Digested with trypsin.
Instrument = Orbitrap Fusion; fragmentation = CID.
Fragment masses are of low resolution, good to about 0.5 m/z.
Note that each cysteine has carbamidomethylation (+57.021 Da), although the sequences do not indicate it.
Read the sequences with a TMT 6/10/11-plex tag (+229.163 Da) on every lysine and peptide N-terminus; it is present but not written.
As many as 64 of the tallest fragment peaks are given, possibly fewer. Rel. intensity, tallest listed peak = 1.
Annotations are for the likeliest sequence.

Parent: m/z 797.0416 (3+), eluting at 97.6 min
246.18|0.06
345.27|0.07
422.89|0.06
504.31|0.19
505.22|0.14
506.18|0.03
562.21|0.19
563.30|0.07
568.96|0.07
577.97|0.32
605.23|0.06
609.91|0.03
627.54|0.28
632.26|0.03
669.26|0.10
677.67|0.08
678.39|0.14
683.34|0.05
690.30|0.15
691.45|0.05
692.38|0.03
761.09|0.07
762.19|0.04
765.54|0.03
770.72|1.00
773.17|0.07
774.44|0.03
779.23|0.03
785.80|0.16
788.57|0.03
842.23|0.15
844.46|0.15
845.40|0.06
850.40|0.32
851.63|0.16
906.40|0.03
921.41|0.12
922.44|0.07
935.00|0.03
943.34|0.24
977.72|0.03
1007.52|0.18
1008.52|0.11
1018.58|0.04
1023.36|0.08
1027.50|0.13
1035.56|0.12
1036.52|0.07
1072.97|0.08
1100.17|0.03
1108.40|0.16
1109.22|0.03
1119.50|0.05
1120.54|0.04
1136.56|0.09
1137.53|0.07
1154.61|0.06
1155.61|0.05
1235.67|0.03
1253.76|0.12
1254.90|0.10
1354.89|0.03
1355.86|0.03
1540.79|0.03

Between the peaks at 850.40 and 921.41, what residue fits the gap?
The spacing of 71.01 matches alanine (A), whose residue mass is 71.04.

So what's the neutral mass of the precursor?
Subtract 1.00728 from the m/z and multiply the result by 3: 2388.103 Da.

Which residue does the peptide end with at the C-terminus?
R, that is, arginine.

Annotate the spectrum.
* 246.18 = y2
* 345.27 = y3
* 504.31 = b2
* 562.21 = y5
* 563.30 = y5 iso1
* 568.96 = y10^2+
* 577.97 = b8^2+
* 605.23 = b3
* 627.54 = b9^2+
* 690.30 = y6
* 691.45 = y6 iso1
* 770.72 = b12^2+
* 844.46 = b6 or y15^2+
* 850.40 = y7
* 921.41 = y8
* 922.44 = y8 iso1
* 943.34 = y17^2+ or b15^2+
* 1007.52 = b7
* 1008.52 = b7 iso1
* 1023.36 = y18^2+ or b16^2+
* 1035.56 = y9
* 1036.52 = y9 iso1
* 1072.97 = b17^2+
* 1108.40 = b18^2+
* 1119.50 = y10-NH3
* 1120.54 = y10-NH3 iso1
* 1136.56 = y10
* 1154.61 = b8
* 1155.61 = b8 iso1
* 1253.76 = b9
* 1254.90 = b9 iso1

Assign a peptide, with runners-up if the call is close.
NCTPAAYFVTNACQGCVAR (0.99)

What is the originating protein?
Fe-hydrogenase (PAPYR_6388, A0ABQ8UFD4), residues 129 to 147 (shared; other genes: 2).

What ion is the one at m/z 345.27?
It is y3 at m/z 345.27: the last 3 residues (VAR), charge 1+.

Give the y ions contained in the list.
y2, y3, y5, y6, y7, y8, y9 and y10.

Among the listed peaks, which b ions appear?
b2, b3, b7, b8, b9, b12, b17 and b18.